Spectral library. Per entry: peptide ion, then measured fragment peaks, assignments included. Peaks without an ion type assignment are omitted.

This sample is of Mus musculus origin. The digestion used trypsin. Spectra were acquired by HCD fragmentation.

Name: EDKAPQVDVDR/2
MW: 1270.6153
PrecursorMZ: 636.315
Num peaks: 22
101.071 4 immonium Q
158.092 3 y1-17
175.119 35 y1
226.119 13 internal PQ
228.134 5 internal QV
244.130 6 internal DK
297.154 3 internal APQ
355.159 7 b3-18
373.172 9 b3
389.213 10 y3
414.716 12 y7^2
426.197 31 b4-18
444.208 30 b4
504.238 4 y4
514.277 6 y9^2
586.274 3 y5-17
603.305 7 y5
627.803 20 parent-17^2
731.362 4 y6
828.419 100 y7
865.401 4 b8-18
899.453 23 y8
Posterior probability: 99%

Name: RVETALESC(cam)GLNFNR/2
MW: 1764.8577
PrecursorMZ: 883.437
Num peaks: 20
157.108 5 y1-18
175.118 25 y1
272.135 6 y2-17
385.218 11 b3
432.220 4 internal GLNF
533.246 4 y4-17
670.387 4 b6
799.430 16 b7
874.438 19 parent-18^2
874.922 100 parent-17^2
967.441 13 y8
1046.490 4 b9
1096.484 4 y9
1103.518 4 b10
1216.590 5 b11
1280.603 4 y11
1330.636 4 b12
1381.641 6 y12
1591.763 6 b14
1609.769 6 y14
Posterior probability: 99%